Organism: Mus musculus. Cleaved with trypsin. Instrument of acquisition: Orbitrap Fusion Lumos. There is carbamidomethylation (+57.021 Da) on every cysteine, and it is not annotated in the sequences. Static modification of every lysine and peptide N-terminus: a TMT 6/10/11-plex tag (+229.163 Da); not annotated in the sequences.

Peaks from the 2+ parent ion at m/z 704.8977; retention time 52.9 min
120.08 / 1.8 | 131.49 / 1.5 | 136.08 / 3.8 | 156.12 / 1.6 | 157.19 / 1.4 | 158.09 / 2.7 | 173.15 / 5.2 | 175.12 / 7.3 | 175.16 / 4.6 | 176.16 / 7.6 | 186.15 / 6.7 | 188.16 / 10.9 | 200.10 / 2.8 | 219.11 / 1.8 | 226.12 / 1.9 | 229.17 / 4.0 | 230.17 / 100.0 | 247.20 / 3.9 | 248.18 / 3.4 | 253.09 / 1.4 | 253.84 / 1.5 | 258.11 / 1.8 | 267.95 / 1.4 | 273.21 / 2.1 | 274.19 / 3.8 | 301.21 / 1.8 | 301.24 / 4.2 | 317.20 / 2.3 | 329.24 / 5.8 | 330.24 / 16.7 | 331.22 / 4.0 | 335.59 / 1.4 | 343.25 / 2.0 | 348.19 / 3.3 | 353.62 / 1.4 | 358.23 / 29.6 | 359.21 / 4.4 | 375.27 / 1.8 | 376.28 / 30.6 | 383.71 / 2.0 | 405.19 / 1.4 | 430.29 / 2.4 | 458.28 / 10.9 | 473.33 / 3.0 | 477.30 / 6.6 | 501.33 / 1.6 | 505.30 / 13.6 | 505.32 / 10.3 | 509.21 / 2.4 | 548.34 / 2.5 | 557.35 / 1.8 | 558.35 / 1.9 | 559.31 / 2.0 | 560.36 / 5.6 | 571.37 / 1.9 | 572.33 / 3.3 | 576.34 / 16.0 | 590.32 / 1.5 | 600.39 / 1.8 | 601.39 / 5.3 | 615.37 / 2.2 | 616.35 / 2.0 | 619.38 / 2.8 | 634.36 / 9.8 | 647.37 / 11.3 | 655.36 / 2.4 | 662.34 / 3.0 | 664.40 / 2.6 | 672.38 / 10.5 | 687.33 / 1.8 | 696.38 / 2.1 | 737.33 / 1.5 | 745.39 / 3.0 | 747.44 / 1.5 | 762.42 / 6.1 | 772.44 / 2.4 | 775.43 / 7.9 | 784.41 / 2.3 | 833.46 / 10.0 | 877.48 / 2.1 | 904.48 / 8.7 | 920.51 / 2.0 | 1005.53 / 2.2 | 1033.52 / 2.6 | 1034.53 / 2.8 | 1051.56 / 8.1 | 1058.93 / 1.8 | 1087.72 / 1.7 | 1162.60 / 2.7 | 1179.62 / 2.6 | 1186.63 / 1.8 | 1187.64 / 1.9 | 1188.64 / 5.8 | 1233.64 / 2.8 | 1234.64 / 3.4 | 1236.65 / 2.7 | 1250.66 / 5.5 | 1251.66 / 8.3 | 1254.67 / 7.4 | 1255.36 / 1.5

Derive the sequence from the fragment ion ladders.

The uncharged mass of the precursor at m/z 704.8977 (2+) is 1407.781 Da.

Starting from water plus a proton (19.018), the y series reads from the C-terminus:
y1 376.28: +357.26 = K(+229.16)
y2 505.32: +129.04 = E
y3 634.36: +129.04 = E
y4 762.42: +128.06 = Q
y5 833.46: +71.04 = A
y7 1051.56: +218.10 = a gap that fits A + F (order open)
MH+ minus the last y ion: 357.23 = Q with the terminal +229.16

b series, reading in from the N-terminus, initial value a proton (1.007):
b1 358.23: +357.22 = Q with the terminal +229.16
b2 505.30: +147.07 = F
b3 576.34: +71.04 = A
b4 647.37: +71.03 = A
b5 775.43: +128.06 = Q
b7 1033.52: +258.09 = tentatively E + E
Final b -> MH+ less water: 357.26 = K(+229.16)

The peptide comes out as QFAAQEEK, calculated mass 1407.776 Da.

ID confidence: confident
Assigned peaks:
- imm F, 120.08
- intact tag, 230.17
- a1+, 330.24
- b1+, 358.23
- y1+, 376.28
- a2+, 477.30
- b2+, 505.30
- y2+, 505.32
- a3+, 548.34
- b3-NH3+, 559.31
- b3+, 576.34
- y3-H2O+, 616.35
- a4+, 619.38
- y3+, 634.36
- b4+, 647.37
- prec-NH3++, 696.38
- y4-NH3+, 745.39
- y4+, 762.42
- b5+, 775.43
- y5+, 833.46
- a7+, 1005.53
- b7+, 1033.52
- b7+ isotope, 1034.53
- y7+, 1051.56